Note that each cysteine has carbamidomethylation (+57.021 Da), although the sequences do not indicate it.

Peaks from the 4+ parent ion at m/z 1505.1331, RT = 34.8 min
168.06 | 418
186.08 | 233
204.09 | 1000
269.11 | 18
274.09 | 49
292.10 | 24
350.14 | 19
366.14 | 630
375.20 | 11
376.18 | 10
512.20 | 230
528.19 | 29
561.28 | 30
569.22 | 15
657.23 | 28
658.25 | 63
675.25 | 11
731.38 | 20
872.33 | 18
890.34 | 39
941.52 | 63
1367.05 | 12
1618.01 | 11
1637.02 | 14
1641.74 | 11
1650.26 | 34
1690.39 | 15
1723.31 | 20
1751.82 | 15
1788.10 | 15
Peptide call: no peptide assigned
Measured neutral mass: 6016.503 Da

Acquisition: Digestion: trypsin. The experiment used HCD for fragmentation.